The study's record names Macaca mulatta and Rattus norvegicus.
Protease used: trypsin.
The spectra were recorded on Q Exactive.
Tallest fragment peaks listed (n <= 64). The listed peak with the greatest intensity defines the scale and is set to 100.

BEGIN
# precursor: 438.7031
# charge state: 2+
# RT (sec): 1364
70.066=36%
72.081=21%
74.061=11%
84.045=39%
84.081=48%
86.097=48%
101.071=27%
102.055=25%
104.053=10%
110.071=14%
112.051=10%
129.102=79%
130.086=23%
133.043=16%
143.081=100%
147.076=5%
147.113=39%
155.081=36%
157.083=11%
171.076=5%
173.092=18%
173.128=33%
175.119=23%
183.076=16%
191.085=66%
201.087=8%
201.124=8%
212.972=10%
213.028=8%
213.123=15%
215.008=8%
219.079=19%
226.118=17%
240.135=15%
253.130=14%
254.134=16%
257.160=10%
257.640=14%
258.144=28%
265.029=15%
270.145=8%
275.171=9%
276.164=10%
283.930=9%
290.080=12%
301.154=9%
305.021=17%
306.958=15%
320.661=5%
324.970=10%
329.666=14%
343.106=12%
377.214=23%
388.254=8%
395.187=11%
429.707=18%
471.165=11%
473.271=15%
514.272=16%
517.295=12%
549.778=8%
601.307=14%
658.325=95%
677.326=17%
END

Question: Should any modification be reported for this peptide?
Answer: No modification to report.

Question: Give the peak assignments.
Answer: 175.119 = y1; 276.164 = y2; 377.214 = y3; 514.272 = y4; 257.640 = y4++; 601.307 = y5; 301.154 = y5++; 658.325 = y6; 329.666 = y6++; 395.187 = y7++; 219.079 = b2; 320.661 = y6-H2O++; 191.085 = a2; 74.061 = imm. T; 104.053 = imm. M; 110.071 = imm. H

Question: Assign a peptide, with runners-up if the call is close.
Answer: SMGSHTTR
Conf.: near certain

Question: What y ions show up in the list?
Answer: y1, y2, y3, y4, y5, y6 and y7.

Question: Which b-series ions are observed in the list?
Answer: b2.

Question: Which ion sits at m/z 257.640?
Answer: Identity of m/z 257.640: y4++ - the last 4 residues (HTTR), charge 2+.